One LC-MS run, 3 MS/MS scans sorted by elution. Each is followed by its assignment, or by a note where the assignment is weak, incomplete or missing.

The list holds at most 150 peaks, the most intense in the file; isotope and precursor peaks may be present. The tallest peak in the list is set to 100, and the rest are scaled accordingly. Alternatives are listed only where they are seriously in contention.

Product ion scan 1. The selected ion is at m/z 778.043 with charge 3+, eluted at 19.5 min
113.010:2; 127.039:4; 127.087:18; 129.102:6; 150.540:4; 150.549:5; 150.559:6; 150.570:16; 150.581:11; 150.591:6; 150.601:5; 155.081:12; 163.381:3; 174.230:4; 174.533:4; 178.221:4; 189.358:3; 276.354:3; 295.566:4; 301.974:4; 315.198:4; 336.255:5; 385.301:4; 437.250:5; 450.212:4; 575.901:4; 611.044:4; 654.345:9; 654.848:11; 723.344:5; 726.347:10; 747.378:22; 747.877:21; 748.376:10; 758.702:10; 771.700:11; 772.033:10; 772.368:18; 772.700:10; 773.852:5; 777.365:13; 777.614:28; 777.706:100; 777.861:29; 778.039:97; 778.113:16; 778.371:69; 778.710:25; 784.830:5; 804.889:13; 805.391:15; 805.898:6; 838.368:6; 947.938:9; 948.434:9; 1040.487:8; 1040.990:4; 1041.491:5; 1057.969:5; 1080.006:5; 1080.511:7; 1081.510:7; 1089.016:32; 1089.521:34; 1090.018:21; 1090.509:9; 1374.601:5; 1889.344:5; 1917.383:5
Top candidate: none found
Observed mass: 2331.107 Da

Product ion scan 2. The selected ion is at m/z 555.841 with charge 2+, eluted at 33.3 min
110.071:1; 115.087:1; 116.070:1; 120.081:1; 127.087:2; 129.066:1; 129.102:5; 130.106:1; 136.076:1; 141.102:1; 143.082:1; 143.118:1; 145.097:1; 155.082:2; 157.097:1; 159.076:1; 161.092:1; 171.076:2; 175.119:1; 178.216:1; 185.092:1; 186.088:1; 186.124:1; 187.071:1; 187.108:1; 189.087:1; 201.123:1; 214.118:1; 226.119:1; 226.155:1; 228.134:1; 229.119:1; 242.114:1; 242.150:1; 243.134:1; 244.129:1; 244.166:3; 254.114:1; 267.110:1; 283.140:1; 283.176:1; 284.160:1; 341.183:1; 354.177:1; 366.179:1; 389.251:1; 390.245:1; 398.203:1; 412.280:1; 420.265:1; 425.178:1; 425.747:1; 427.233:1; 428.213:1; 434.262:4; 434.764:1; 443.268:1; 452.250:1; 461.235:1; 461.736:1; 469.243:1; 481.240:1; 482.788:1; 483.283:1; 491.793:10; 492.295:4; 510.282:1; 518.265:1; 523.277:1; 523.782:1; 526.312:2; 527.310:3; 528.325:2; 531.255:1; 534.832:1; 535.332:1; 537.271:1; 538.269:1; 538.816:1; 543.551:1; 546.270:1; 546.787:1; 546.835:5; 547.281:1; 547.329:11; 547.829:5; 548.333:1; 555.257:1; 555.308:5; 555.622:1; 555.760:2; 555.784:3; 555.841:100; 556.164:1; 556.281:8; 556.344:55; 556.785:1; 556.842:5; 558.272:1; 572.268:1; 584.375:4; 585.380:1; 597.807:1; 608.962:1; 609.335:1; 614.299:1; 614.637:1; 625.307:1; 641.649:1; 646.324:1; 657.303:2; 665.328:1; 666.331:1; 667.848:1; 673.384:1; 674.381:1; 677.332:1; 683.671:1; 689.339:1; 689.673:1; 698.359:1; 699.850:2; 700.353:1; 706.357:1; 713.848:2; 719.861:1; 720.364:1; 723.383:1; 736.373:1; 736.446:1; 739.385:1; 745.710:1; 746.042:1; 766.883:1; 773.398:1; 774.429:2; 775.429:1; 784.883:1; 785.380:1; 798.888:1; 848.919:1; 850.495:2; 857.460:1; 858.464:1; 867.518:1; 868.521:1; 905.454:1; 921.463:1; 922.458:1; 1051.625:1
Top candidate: RVRDLLNPK
Assignment confidence: 25%
Observed mass: 1109.667 Da
Fragment ions:
- y1-H2O, 129.102
- y1-H2O+i, 130.106
- y2-H2O, 226.155
- y2, 244.166
- y3-NH3, 341.183
- b3, 412.280
- b7-NH3^2, 425.747
- b7^2, 434.262
- b7^2+i, 434.764
- b8^2, 482.788
- b4-NH3, 510.282
- b4, 527.310
- precursor-H2O^2, 546.835
- precursor-NH3^2, 547.329
- precursor-NH3^2+i, 547.829
- precursor-NH3^2+2i, 548.333
- precursor^2, 555.841
- precursor^2+i, 556.344
- precursor^2+2i, 556.842
- y5, 584.375
- y5+i, 585.380
- b6-NH3, 736.446
- b7-NH3, 850.495
- b7, 867.518
- b7+i, 868.521

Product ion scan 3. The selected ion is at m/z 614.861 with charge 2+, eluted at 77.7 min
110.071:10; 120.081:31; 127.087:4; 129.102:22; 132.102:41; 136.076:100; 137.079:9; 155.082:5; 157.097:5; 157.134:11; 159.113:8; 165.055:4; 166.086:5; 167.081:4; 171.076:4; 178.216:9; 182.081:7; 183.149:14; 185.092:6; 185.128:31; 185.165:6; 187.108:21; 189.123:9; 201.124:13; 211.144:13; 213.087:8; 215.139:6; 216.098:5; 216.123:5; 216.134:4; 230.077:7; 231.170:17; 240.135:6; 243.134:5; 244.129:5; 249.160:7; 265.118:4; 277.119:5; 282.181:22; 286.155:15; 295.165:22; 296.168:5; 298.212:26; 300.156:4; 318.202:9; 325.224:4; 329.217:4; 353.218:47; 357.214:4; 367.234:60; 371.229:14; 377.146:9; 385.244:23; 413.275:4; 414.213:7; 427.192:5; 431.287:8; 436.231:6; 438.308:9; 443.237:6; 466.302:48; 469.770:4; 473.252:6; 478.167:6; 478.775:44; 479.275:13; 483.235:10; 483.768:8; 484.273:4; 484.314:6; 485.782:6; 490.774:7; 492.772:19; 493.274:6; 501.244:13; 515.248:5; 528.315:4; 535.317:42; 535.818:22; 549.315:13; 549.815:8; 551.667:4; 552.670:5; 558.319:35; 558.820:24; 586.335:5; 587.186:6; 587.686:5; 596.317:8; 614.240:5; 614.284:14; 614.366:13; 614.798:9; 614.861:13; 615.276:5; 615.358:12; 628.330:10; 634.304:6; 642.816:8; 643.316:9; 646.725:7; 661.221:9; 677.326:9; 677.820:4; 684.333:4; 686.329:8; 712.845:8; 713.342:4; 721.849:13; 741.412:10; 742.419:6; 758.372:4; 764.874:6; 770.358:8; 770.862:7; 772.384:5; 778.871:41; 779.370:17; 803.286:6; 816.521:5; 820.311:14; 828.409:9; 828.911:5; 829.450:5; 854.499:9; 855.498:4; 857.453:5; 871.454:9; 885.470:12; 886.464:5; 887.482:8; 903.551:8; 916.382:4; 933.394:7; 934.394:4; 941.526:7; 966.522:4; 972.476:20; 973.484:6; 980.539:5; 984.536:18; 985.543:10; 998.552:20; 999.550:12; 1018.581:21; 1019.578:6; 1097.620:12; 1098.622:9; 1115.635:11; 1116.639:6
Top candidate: LPDSSKLLSGVL
Assignment confidence: 99%
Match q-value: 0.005
Organism: Homo sapiens
Observed mass: 1227.707 Da
Fragment ions:
- y1, 132.102
- a2, 183.149
- b2, 211.144
- y2, 231.170
- y4-H2O, 357.214
- b10-H2O^2, 490.774
- b11^2, 549.315
- b11^2+i, 549.815
- y11^2, 558.319
- y11^2+i, 558.820
- precursor^2, 614.861
- precursor^2+i, 615.358
- b6, 628.330
- b7, 741.412
- b7+i, 742.419
- y8, 816.521
- b8, 854.499
- b8+i, 855.498
- y9, 903.551
- b9, 941.526
- b10-H2O, 980.539
- b10, 998.552
- b10+i, 999.550
- y10, 1018.581
- y10+i, 1019.578
- b11, 1097.620
- b11+i, 1098.622
- y11, 1115.635
- y11+i, 1116.639

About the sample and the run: Sample origin: Homo sapiens. Sample details: extract: HLA-I bound peptides (immunoprecipitation). Protease digestion: not performed. The instrument in this experiment was Orbitrap Fusion Lumos; ions were fragmented by HCD.